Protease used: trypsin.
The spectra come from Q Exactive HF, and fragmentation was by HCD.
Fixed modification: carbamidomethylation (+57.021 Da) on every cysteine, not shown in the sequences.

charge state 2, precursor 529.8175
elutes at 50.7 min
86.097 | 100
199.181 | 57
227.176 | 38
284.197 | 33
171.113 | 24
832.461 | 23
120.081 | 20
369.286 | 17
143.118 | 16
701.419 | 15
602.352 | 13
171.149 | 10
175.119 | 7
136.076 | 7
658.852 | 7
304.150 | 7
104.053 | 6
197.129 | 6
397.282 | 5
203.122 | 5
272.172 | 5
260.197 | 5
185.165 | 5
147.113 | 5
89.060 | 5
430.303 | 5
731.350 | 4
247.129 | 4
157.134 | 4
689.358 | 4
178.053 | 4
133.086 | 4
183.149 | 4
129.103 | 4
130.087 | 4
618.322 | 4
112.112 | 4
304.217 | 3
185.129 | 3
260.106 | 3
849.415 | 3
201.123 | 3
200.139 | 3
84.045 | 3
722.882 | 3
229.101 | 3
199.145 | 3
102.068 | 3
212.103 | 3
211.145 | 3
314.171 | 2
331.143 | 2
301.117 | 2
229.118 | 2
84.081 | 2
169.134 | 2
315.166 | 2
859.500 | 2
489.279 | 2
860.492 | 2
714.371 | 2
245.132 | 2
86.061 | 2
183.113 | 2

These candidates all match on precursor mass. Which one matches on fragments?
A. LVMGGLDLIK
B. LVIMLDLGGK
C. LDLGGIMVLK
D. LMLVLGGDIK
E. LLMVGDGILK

Option E, LLMVGDGILK.

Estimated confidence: secure
Fragment annotation: {"86.097": "Imm-L/I", "199.181": "a2", "227.176": "b2", "284.197": "internal GIL", "171.113": "internal GI", "832.461": "y8", "143.118": "internal GI-CO", "701.419": "y7", "602.352": "y6", "104.053": "Imm-M", "260.197": "y2", "147.113": "y1", "430.303": "y4", "129.103": "y1-H2O", "130.087": "y1-NH3", "84.081": "Imm-K-NH3", "245.132": "internal LM"}